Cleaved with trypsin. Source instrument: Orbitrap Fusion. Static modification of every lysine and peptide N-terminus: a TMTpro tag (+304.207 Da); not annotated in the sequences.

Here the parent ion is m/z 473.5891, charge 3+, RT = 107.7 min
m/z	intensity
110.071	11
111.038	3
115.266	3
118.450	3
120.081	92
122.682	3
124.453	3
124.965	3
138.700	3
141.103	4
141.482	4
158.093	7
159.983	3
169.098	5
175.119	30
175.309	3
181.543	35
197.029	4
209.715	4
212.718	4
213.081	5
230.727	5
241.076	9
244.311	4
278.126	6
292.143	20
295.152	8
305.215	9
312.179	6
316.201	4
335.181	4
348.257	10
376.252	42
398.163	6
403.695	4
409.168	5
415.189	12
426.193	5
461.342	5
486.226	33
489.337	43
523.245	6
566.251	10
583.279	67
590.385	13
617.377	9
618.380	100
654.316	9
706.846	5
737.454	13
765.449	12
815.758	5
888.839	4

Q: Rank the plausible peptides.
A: ALEFAPACHR
Confidence: confident, 99%

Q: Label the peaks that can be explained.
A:
y1	175.12
y2	312.18
y3	415.19
y4	486.23
y5	583.28
y5++	292.14
y6	654.32
b1	376.25
b2	489.34
b3	618.38
b4	765.45
y1-NH3	158.09
y2-NH3	295.15
y3-NH3	398.16
y5-NH3	566.25
a1	348.26
a2	461.34
a3	590.39
a4	737.45
int AP-CO	141.10
int AP	169.10
int CH-CO	213.08
int CH	241.08
int PACH	409.17
immonium H	110.07
immonium F	120.08
cleaved tag	305.22

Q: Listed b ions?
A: b1, b2, b3 and b4.

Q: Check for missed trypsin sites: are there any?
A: No, none.